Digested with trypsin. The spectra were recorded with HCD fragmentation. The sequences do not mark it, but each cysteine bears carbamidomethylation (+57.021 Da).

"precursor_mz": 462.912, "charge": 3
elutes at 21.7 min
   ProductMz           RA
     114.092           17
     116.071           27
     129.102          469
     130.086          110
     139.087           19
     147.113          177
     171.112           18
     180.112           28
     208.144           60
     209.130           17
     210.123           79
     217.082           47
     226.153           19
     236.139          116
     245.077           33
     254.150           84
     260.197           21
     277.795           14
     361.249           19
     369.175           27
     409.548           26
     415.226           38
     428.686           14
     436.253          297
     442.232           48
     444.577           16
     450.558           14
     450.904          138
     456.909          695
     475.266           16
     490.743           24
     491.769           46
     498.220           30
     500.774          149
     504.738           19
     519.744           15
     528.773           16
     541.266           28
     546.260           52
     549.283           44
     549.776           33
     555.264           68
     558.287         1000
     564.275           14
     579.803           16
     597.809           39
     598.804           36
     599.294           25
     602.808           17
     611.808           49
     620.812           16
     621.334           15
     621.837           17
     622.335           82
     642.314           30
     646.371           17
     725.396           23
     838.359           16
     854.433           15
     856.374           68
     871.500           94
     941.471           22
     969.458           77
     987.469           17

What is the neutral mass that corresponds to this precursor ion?
1385.714 Da [(m/z − 1.00728) × 3].

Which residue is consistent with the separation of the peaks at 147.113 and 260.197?
The distance between the peaks is 113.084, which fits the residue mass of leucine or isoleucine (L/I), 113.084.

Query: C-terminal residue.
It is lysine (K).

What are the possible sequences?
[+42.0106]-TKDEPQRETLK
Reliability: 0.99

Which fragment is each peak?
116.071,a1
129.102,y1-H2O
130.086,y1-NH3
147.113,y1
217.082,int(DE-CO)
245.077,int(DE)
254.150,b2-H2O
260.197,y2
369.175,b3-H2O
415.226,y10^3
436.253,y7^2
456.909,precursor-H2O^3
491.769,y8-H2O^2
498.220,b4-H2O
500.774,y8^2
504.738,b8-H2O^2
549.283,y9-H2O^2
549.776,y9-NH3^2
555.264,b9-H2O^2
558.287,y9^2
564.275,b9^2
611.808,b10-H2O^2
620.812,b10^2
622.335,y10^2
725.396,int(PQRETL)
871.500,y7